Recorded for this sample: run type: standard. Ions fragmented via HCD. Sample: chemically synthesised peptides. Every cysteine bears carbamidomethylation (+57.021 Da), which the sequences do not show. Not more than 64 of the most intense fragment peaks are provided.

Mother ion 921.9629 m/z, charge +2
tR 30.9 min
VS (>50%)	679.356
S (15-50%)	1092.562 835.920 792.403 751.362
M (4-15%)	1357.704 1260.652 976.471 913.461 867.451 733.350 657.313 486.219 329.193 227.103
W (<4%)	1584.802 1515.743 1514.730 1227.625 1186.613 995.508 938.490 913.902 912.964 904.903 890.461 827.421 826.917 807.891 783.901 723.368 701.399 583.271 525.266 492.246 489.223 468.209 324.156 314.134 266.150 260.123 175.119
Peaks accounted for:
| m/z | ion |
|---|---|
| 175.119 | y1 +R |
| 329.193 | y3 +PG |
| 489.223 | y4 +C |
| 657.313 | y6 +PA |
| 867.451 | y8 +PL |
| 938.490 | y9 +A |
| 995.508 | y10 +G |
| 1092.562 | y11 +P |
| 1260.652 | y13 +PA |
| 1357.704 | y14 +P |
| 679.356 | y14 2+ |
| 792.403 | y16 2+ +PE |
| 835.920 | y17 2+ +S |
| 260.123 | b3 +TAS |
| 486.219 | b5 +PE |
| 583.271 | b6 +P |
| 751.362 | b8 +PA |
| 976.471 | b11 +PGA |
| 1186.613 | b13 +PL |
| 1514.730 | b16 +PAC |
| 826.917 | y17-H2O 2+ |
| 468.209 | b5-H2O |
| 733.350 | b8-H2O |
| 723.368 | a8 |
| 912.964 | p-H2O 2+ |
| 227.103 | int PE |
| 266.150 | int PPA |
| 314.134 | int SPE |
| 324.156 | int PEP |
| 492.246 | int PEPPA |
| 827.421 | y17-H2O 2+ isotope |
| 913.461 | p-H2O 2+ isotope |
| 1515.743 | b16 isotope |
Match: TASPEPPAPGAPLPACPGR, 99%
PTMs: only the fixed ones; Formula: C80H127N23O25S; Mass error: +1.0 ppm; Share of listed intensity explained: 95%; Backbone bonds with an ion: 12 of 18; Order not fixed by the main ion series: T1-A2, P4-E5, P7-A8, P12-L13, P14-A15, P17-G18